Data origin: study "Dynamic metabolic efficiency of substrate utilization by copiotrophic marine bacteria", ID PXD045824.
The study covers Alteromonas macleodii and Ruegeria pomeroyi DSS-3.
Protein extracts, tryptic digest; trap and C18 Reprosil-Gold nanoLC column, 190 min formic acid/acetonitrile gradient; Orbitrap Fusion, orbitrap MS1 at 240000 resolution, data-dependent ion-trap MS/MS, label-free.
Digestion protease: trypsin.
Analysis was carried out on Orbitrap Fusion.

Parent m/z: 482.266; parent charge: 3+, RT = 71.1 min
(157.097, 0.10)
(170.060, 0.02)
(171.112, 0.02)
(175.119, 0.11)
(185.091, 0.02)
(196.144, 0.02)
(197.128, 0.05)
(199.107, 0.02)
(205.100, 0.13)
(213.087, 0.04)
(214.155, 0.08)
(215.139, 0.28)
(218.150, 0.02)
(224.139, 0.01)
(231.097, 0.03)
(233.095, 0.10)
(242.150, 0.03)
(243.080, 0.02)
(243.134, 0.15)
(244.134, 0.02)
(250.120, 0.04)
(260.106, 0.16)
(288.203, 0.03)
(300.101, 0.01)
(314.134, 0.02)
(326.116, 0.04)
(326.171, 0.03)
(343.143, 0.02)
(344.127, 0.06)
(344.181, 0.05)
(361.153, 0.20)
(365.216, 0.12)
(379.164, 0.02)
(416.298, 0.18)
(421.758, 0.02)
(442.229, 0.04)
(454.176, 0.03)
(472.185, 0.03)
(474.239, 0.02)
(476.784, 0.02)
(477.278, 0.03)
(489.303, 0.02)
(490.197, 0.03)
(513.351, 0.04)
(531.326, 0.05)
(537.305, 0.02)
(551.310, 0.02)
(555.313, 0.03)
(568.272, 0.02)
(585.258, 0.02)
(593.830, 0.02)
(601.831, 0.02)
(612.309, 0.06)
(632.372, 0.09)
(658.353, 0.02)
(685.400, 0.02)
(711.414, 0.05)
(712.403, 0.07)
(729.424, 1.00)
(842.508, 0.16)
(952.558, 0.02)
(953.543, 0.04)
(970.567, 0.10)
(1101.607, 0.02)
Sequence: IETMQIPTDKIR, probability 0.99
Modified residues: none | Molecular formula: C62H109N17O20S | Theoretical neutral mass: 1443.7755 Da | Intensity explained: 83% | Bond coverage: 10 of 11 | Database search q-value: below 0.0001 | Protein: Polyribonucleotide nucleotidyltransferase (pnp, Q5LN23) | Residues: 558-569 | Protein's organism: Ruegeria pomeroyi | Measured neutral mass: 1443.776 Da | Residues the ladder does not order: I1-E2
Labelled peaks: 175.119 [y1] | 288.203 [y2] | 416.298 [y3] | 531.326 [y4] | 632.372 [y5] | 729.424 [y6] | 365.216 [y6++] | 842.508 [y7] | 421.758 [y7++] | 970.567 [y8] | 1101.607 [y9] | 551.310 [y9++] | 601.831 [y10++] | 243.134 [b2] | 344.181 [b3] | 711.414 [y6-H2O] | 712.403 [y6-NH3] | 952.558 [y8-H2O] | 953.543 [y8-NH3] | 476.784 [y8-H2O++] | 477.278 [y8-NH3++] | 326.171 [b3-H2O] | 215.139 [a2] | 171.112 [PT-CO internal] | 199.107 [PT internal] | 205.100 [TM-CO internal] | 213.087 [ET-H2O internal] | 214.155 [QI-CO internal] | 231.097 [ET internal] | 233.095 [TM internal] | 242.150 [QI internal] | 260.106 [MQ internal] | 314.134 [PTD internal] | 343.143 [TMQ-H2O internal] | 361.153 [TMQ internal] | 442.229 [PTDK internal] | 474.239 [TMQI internal] | 490.197 [ETMQ internal] | 555.313 [PTDKI internal]